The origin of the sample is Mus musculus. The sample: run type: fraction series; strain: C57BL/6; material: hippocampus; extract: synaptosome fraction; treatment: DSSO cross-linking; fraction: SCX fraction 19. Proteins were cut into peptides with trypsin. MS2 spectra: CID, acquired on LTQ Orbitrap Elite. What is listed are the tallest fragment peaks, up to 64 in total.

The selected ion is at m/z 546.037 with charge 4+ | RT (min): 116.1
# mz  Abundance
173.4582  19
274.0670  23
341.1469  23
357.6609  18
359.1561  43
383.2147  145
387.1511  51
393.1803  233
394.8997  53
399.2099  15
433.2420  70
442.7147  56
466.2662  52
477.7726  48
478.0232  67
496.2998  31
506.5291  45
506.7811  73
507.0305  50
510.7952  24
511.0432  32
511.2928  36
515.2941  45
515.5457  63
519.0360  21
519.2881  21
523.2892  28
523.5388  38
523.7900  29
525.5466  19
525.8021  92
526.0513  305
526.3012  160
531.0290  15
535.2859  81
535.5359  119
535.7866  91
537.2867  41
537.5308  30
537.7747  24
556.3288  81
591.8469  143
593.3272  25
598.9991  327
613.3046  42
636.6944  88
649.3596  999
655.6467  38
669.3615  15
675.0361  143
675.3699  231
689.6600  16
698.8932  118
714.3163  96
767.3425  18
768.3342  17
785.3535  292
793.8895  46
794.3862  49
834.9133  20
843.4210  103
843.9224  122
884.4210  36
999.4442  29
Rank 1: [+43.0058]-DDIGRNAVDAFRVNVIHAR - 0.80; else another sequence or form - 0.20
Observed mass: 2180.119 Da
Peak assignments: 383.2147 = y3 | 496.2998 = y4 | 556.3288 = y9^2 | 591.8469 = y10^2 | 394.8997 = y10^3 | 649.3596 = y11^2 | 433.2420 = y11^3 | 698.8932 = y12^2 | 466.2662 = y12^3 | 598.9991 = y16^3 | 636.6944 = y17^3 | 477.7726 = y17^4 | 675.0361 = y18^3 | 506.5291 = y18^4 | 274.0670 = b2 | 387.1511 = b3 | 714.3163 = b6 | 357.6609 = b6^2 | 785.3535 = b7 | 393.1803 = b7^2 | 884.4210 = b8 | 442.7147 = b8^2 | 999.4442 = b9 | 793.8895 = b14^2 | 843.4210 = b15^2 | 767.3425 = b7-H2O | 768.3342 = b7-NH3 | 834.9133 = b15-NH3^2 | 359.1561 = a3 | 399.2099 = int. GRNA | 478.0232 = y17^4 13C | 506.7811 = y18^4 13C | 507.0305 = y18^4 13C2 | 675.3699 = y18^3 13C | 794.3862 = b14^2 13C | 843.9224 = b15^2 13C